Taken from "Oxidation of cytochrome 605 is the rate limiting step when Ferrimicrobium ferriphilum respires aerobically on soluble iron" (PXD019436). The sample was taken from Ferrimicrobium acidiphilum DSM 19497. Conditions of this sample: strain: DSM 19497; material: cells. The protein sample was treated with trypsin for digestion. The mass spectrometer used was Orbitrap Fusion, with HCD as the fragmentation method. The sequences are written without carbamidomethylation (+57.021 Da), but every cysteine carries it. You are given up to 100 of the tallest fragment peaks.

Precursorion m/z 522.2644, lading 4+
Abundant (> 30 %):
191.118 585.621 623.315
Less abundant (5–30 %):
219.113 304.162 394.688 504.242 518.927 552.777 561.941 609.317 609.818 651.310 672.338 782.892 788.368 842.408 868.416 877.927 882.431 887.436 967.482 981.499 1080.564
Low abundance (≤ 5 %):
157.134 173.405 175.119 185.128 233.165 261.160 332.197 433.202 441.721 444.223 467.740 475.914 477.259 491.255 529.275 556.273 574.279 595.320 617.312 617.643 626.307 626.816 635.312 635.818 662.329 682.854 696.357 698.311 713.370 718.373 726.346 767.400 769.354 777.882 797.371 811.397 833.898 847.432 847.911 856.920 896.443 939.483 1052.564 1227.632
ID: AFLAEERPDAVVHFAEQ[+0.9840]R
Conf.: firm
Modified residues: deamidation on Q17; Elemental formula: C93H140N26O29; Calculated monoisotopic mass: 2085.0280 Da; Error: +0.3 ppm; Cleavages seen: 15 of 17; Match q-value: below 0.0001; Protein match: NAD dependent epimerase/dehydratase family protein (FEAC_10160, A0A0D8FYD1); Location: 57-74; Observed mass: 2085.028 Da
Peak labels: 175.119 [y1], 304.162 [y2], 433.202 [y3], 504.242 [y4], 651.310 [y5], 788.368 [y6], 394.688 [y6^2], 887.436 [y7], 444.223 [y7^2], 529.275 [y9^2], 635.312 [y11^2], 713.370 [y12^2], 475.914 [y12^3], 777.882 [y13^2], 518.927 [y13^3], 842.408 [y14^2], 561.941 [y14^3], 877.927 [y15^2], 585.621 [y15^3], 623.315 [y16^3], 467.740 [y16^4], 672.338 [y17^3], 219.113 [b2], 332.197 [b3], 718.373 [b13^2], 626.307 [y11-H2O^2], 833.898 [y14-NH3^2], 191.118 [a2], 157.134 [int LA-CO], 185.128 [int LA], 233.165 [int FL-CO], 261.160 [int FL]